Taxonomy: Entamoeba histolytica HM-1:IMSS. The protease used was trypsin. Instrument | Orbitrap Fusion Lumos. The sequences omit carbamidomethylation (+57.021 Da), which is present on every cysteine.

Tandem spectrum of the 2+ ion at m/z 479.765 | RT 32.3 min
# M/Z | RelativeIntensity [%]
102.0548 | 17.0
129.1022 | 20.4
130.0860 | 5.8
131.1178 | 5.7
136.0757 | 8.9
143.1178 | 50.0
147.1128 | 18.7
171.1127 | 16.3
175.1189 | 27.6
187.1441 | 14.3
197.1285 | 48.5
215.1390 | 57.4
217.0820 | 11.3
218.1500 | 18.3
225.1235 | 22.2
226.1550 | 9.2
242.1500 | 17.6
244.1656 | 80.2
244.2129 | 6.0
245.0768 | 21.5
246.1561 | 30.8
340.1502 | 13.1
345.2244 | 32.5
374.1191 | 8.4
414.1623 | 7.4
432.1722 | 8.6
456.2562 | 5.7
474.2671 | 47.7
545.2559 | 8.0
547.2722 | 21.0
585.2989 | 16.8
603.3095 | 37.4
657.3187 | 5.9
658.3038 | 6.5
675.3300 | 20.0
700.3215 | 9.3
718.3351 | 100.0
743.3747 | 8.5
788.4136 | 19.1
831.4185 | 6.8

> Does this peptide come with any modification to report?
No, none to report.

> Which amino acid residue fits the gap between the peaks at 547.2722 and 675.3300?
A difference of 128.0578 is observed; it matches glutamine (Q), residue mass 128.0586.

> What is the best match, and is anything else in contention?
- GIIQSTDPK 0.99

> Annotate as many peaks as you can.
| m/z | ion |
|---|---|
| 129.10 | y1-H2O |
| 130.09 | y1-NH3 |
| 143.12 | a2 |
| 147.11 | y1 |
| 171.11 | b2 |
| 226.16 | y2-H2O |
| 244.17 | y2 |
| 432.17 | internal QSTD |
| 547.27 | y5 |
| 657.32 | y6-H2O |
| 658.30 | y6-NH3 |
| 675.33 | y6 |
| 788.41 | y7 |
Probable second peptide in the scan: ELDEEVAR [z=2] - y1 175.12, y2 246.16, y3 345.22, y4 474.27, y5 603.31, y6 718.34, y7 831.42